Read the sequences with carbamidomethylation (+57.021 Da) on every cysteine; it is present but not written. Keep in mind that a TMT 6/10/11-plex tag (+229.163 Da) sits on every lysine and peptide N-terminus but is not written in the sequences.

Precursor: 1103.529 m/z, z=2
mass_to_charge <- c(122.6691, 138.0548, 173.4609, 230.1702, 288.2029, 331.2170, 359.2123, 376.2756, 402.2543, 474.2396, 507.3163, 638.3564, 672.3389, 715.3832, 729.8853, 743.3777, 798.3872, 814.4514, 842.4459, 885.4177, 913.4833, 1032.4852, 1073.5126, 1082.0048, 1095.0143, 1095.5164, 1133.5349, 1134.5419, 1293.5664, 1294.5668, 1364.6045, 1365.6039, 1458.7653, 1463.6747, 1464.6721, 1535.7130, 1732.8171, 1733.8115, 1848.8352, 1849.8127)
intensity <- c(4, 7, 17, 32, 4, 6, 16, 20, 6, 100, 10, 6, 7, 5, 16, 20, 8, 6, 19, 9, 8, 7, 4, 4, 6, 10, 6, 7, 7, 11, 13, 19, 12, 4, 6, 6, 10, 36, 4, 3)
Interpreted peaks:
* 230.1702 = tag ion
* 331.2170 = a1+
* 359.2123 = b1+
* 376.2756 = y1+
* 474.2396 = b2+
* 507.3163 = y2+
* 638.3564 = y3+
* 672.3389 = b4+
* 715.3832 = a5+
* 743.3777 = b5+
* 798.3872 = y4+
* 814.4514 = a6+
* 842.4459 = b6+
* 885.4177 = y5+
* 913.4833 = b7+
* 1032.4852 = y6+
* 1073.5126 = b8+
* 1095.0143 = prec-NH3++
* 1095.5164 = prec-NH3++ isotope
* 1133.5349 = y7+
* 1134.5419 = y7+ isotope
* 1293.5664 = y8+
* 1294.5668 = y8+ isotope
* 1364.6045 = y9+
* 1365.6039 = y9+ isotope
* 1463.6747 = y10+
* 1464.6721 = y10+ isotope
* 1732.8171 = y13+
Proposed sequence: EDPTAVACTFSCMMK
Chance of being right: 99%
Calculated monoisotopic mass: 2205.0344 Da; Source protein: Coatomer subunit gamma-1 (COPG1, Q9Y678); Measured neutral mass: 2205.043 Da; Order not fixed by the main ion series: P3-T4

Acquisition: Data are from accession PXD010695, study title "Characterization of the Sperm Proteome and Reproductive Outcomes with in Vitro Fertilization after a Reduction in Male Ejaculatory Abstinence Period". Taxonomy: Homo sapiens. Recorded for this sample: material: sperm from semen; clinical group: normal. Protease used: trypsin. Spectra from Orbitrap Fusion, fragmentation method HCD.